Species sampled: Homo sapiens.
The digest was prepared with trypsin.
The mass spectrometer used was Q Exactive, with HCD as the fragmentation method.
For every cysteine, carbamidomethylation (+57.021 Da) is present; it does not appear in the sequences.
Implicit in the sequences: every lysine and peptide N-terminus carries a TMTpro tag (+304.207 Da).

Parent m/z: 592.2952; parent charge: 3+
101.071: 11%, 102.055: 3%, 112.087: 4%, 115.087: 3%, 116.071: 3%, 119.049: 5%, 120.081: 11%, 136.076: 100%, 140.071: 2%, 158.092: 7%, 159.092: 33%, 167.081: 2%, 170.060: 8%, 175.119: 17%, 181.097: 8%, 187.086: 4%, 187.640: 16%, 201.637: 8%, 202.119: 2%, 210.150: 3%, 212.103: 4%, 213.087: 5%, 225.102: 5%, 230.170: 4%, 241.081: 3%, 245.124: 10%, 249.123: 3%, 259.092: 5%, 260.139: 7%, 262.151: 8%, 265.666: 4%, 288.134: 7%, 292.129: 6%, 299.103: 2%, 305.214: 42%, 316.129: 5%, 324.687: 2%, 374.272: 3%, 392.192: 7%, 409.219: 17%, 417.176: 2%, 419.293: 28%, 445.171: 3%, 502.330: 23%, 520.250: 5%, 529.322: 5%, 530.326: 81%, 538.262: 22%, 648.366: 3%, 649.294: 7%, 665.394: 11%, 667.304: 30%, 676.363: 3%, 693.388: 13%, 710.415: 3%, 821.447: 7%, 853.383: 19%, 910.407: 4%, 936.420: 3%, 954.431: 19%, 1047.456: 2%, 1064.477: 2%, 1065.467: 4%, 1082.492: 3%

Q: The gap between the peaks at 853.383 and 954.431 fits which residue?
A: Peak-to-peak difference 101.048; matches threonine (T), residue mass 101.048.

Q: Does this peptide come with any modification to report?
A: No, none.

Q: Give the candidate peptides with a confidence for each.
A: PQYQTWEEFSR
Estimated probability: 0.99
Alternative assignments: -

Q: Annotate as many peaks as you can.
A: 101.071 -> immonium Q, 102.055 -> immonium E, 112.087 -> immonium R-NH3, 120.081 -> immonium F, 136.076 -> immonium Y, 158.092 -> y1-NH3, 159.092 -> immonium W, 175.119 -> y1, 241.081 -> EE-H2O internal, 245.124 -> y2-NH3, 259.092 -> EE internal, 260.139 -> TW-CO internal, 262.151 -> y2, 288.134 -> TW internal, 292.129 -> QY internal, 305.214 -> whole tag, 316.129 -> WE internal, 374.272 -> a1, 392.192 -> y3-NH3, 409.219 -> y3, 417.176 -> TWE internal, 445.171 -> WEE internal, 502.330 -> a2, 520.250 -> y4-H2O, 530.326 -> b2, 538.262 -> y4, 649.294 -> y5-H2O, 665.394 -> a3, 667.304 -> y5, 676.363 -> b3-NH3, 693.388 -> b3, 821.447 -> b4, 853.383 -> y6, 936.420 -> y7-H2O, 954.431 -> y7, 1064.477 -> y8-H2O, 1065.467 -> y8-NH3, 1082.492 -> y8